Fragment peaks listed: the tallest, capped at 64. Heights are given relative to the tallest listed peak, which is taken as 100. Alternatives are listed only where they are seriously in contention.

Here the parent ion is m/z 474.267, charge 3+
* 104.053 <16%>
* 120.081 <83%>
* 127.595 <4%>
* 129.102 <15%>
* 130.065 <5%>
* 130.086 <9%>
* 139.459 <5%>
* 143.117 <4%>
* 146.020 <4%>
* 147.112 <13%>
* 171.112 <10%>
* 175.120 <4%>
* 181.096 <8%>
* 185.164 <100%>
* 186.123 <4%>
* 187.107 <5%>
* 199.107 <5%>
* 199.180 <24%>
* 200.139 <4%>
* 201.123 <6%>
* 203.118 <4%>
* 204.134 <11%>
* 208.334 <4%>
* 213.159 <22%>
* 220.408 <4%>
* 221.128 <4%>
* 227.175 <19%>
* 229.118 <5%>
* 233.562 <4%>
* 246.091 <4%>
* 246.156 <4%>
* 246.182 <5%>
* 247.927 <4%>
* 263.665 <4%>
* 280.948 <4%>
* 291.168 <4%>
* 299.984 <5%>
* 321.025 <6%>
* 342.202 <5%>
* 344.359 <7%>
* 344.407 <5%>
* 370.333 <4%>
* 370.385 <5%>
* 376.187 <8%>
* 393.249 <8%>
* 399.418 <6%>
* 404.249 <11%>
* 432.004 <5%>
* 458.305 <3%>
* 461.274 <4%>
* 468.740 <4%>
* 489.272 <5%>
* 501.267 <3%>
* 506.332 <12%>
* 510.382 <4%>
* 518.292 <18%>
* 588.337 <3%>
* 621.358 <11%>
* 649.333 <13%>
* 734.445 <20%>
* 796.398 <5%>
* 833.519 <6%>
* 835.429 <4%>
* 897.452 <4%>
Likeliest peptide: LLVPTTFMNLSGK
Chance of being right: 99%
Molecular formula: C65H109N15O18S
Share of listed intensity explained: 68%
Measured neutral mass: 1419.779 Da
Residues the ladder does not order: V3-T5
Fragment annotation:
104.053: immonium M
120.081: immonium F
129.102: y1-H2O+
130.086: y1-NH3+
147.112: y1+
171.112: internal PT-CO
181.096: internal PT-H2O
185.164: internal LV-CO
186.123: y2-H2O+
187.107: y2-NH3+
199.107: internal PT
199.180: a2+
201.123: internal LS
204.134: y2+
213.159: internal LV
227.175: b2+
246.091: internal MN
291.168: y3+
404.249: y4+
501.267: y5-NH3+
506.332: b5-H2O+
518.292: y5+
649.333: y6+
796.398: y7+
897.452: y8+

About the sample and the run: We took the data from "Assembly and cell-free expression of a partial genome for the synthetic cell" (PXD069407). Sample details: material: cell-free expression reaction (PURE system); time: 16 h at 37 °C; extract: tryptic digest. The proteins were cleaved with trypsin. Run on Q Exactive.